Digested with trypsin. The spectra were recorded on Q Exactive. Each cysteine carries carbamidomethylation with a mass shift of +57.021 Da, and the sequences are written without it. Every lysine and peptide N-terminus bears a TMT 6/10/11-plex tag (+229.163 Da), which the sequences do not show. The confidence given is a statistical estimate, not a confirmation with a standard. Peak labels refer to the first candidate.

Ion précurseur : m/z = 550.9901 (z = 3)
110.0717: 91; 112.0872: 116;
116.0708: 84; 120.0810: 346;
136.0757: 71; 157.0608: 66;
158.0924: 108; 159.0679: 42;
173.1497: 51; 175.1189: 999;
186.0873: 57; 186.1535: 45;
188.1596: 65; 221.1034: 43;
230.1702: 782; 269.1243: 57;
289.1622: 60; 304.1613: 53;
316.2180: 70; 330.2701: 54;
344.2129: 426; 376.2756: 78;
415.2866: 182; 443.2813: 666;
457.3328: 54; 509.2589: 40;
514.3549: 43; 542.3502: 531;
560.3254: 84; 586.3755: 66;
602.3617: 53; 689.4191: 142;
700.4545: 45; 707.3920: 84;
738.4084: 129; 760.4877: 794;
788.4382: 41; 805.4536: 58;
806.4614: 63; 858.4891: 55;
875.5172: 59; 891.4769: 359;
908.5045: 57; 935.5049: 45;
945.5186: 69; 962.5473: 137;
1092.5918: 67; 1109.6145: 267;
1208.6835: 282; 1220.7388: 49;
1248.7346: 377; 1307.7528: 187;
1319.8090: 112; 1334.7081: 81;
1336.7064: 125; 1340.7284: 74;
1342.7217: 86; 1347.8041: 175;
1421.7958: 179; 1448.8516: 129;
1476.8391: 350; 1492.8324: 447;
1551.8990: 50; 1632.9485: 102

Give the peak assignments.
112.0872 immonium R-NH3, 120.0810 immonium F, 158.0924 y1-NH3, 175.1189 y1, 230.1702 tag ion, 304.1613 y2, 316.2180 a1, 344.2129 b1, 415.2866 a2, 443.2813 b2, 457.3328 int. KV, 514.3549 a3, 542.3502 b3, 560.3254 int. SDK, 586.3755 int. KVE, 689.4191 b4, 707.3920 int. FSDK, 760.4877 y4, 858.4891 y5-NH3, 875.5172 y5, 891.4769 b6, 945.5186 y6-NH3, 962.5473 y6, 1092.5918 y7-NH3, 1109.6145 y7, 1208.6835 y8, 1220.7388 a7, 1248.7346 b7, 1307.7528 y9, 1319.8090 a8, 1347.8041 b8, 1448.8516 a9, 1476.8391 b9

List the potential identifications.
NVVFSDKVER
Estimated confidence: 0.99
Not ruled out: nothing close